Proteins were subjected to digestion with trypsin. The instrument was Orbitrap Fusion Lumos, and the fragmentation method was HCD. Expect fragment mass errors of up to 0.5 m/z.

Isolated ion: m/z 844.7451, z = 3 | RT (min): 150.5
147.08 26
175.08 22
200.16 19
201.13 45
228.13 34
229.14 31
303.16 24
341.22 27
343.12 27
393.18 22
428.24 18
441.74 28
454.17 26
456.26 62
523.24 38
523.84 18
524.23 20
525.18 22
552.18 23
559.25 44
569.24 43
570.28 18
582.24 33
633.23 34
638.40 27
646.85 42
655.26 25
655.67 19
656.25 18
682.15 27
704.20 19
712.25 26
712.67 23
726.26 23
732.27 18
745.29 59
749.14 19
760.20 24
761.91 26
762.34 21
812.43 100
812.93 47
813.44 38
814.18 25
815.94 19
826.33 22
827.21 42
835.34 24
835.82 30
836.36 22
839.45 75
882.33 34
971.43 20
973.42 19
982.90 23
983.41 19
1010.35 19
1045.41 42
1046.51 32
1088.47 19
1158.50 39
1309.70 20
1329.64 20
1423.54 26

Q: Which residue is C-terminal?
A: Arginine, symbol R.

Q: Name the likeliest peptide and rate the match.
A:
1) LDINLLDNVVNC[Trioxidation]LYHGEGAQQR, 0.90

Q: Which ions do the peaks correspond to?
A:
  175.08 y(1)+
  303.16 y(2)+
  559.25 y(5)+
  745.29 y(7)+
  882.33 y(8)+
  441.74 y(8)++
  1045.41 y(9)+
  523.24 y(9)++
  1158.50 y(10)+
  1423.54 y(12)+
  712.25 y(12)++
  761.91 y(13)++
  982.90 y(17)++
  456.26 b(4)+
  569.24 b(5)+
  1010.35 b(9)+
  826.33 b(14)++
  973.42 y(17)-H2O++
  552.18 b(5)-NH3+
  201.13 a(2)+
  655.26 y(11)++ or y(17)+++
  570.28 b(5)+ isotope
  1046.51 y(9)+ isotope